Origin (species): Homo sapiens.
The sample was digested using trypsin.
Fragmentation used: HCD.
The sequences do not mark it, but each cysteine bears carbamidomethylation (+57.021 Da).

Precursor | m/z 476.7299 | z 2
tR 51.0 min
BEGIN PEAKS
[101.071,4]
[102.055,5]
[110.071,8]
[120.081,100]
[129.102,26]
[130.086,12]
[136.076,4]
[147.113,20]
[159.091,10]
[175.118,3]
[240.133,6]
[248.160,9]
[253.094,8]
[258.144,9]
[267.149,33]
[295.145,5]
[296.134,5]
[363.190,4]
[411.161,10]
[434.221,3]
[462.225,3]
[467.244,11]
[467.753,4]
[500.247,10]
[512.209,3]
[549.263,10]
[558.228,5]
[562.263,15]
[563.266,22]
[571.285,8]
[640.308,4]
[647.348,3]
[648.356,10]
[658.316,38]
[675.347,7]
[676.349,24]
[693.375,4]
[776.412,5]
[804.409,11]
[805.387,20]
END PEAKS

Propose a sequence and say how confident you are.
FFSAHDTK, firm

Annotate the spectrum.
| m/z | ion |
|---|---|
| 110.071 | Imm-H |
| 120.081 | Imm-F |
| 129.102 | y1-H2O |
| 130.086 | y1-NH3 |
| 147.113 | y1 |
| 248.160 | y2 |
| 253.094 | internal-HD |
| 267.149 | a2 |
| 295.145 | b2 |
| 296.134 | internal-SAH |
| 363.190 | y3 |
| 411.161 | internal-SAHD |
| 500.247 | y4 |
| 571.285 | y5 |
| 640.308 | y6-H2O |
| 658.316 | y6 |
| 805.387 | y7 |

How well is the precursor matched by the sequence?
Compared with the calculated m/z (476.7298), the error amounts to +0.2 ppm.

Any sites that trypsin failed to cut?
None present.